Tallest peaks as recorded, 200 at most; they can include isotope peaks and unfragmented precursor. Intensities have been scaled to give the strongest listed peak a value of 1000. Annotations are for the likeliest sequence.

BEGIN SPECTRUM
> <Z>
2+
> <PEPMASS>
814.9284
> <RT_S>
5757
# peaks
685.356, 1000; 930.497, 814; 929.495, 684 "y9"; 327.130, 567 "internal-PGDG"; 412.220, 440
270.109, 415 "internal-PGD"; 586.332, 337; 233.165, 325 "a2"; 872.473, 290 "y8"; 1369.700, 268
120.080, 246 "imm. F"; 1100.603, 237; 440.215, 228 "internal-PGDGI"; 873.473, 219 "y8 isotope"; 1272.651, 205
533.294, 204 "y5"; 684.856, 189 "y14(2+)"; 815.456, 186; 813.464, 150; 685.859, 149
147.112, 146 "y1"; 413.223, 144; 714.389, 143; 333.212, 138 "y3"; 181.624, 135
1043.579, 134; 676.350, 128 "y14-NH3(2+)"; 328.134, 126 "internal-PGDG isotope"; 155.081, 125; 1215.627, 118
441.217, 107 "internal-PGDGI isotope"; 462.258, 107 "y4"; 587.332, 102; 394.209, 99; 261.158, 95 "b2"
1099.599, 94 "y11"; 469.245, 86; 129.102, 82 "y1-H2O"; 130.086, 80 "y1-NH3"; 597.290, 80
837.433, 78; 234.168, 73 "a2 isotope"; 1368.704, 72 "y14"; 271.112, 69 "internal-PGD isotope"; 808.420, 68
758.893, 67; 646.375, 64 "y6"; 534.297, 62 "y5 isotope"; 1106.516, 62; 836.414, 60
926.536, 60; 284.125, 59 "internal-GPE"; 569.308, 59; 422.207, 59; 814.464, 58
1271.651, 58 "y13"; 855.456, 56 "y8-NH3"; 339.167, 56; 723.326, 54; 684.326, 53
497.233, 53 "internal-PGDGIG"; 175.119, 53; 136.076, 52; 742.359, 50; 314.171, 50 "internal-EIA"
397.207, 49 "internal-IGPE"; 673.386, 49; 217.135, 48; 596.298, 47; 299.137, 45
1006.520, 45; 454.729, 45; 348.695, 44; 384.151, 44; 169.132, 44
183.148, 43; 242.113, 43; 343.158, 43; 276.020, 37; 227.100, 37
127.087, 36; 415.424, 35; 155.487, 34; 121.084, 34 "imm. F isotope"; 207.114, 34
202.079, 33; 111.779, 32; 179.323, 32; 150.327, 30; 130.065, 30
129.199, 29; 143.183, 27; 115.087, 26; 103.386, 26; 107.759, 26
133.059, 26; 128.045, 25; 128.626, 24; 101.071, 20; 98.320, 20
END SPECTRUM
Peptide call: LFPGDGIGPEIAESVK (0.99)
Elemental formula: C74H117N17O24; Theoretical neutral mass: 1627.8457 Da; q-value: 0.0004; Specificity: one end was not made by the enzyme; Order not shown by the fragments: L1-F2, G4-D5, G6-I7, P9-E10, S14-V15

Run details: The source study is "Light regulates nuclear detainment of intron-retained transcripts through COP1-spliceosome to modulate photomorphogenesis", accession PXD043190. The sample derives from Arabidopsis thaliana. Experimental condition: genotype: DCS2 overexpression (YFP tag); treatment: immunoprecipitation bait DCS2 (YFP tag). Enzyme: trypsin. Acquisition: HCD on Orbitrap Fusion.